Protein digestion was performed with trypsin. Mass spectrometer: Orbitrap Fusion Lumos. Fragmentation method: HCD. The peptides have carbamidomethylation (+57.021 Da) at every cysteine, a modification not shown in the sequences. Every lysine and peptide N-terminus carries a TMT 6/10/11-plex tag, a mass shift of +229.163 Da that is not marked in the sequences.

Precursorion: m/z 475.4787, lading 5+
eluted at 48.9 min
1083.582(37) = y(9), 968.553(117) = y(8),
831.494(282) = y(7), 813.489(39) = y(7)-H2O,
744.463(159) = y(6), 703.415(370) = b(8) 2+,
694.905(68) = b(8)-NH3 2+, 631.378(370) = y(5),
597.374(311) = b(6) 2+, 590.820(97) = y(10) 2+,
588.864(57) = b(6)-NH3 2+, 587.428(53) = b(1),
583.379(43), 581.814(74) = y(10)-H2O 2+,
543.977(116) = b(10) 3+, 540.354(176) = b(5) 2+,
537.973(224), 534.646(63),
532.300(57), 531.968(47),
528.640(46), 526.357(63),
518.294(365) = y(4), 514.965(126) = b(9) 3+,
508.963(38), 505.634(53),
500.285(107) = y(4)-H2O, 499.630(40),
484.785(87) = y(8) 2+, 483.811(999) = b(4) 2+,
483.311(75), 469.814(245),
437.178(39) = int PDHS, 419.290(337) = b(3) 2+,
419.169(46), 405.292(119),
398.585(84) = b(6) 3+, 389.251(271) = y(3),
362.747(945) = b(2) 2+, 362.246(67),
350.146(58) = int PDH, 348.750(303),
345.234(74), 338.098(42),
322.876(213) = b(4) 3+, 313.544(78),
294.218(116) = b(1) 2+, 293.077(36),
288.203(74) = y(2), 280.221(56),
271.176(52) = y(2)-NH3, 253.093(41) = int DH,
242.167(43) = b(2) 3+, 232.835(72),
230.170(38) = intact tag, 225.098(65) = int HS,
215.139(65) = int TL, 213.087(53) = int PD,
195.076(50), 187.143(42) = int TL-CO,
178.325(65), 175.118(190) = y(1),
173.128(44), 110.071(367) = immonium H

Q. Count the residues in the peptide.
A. It contains 16 residues.

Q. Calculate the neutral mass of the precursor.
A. Neutral mass: 2372.357 Da; formula: (m/z − 1.00728) × 5.

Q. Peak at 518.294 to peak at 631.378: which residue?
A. For a gap of 113.084, the match is leucine or isoleucine (L/I), with residue mass 113.084.

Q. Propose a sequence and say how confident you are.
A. KHLEINPDHSIIETLR (prob. 99%)

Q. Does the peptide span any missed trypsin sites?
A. Missed cleavages: 1; C-terminal to K1.

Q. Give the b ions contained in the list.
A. b1, b2, b3, b4, b5, b6, b8, b9 and b10.

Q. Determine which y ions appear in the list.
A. y1, y2, y3, y4, y5, y6, y7, y8, y9 and y10.

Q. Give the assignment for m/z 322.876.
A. What appears at m/z 322.876 is b(4) 3+, namely the first 4 residues (KHLE), charge 3+.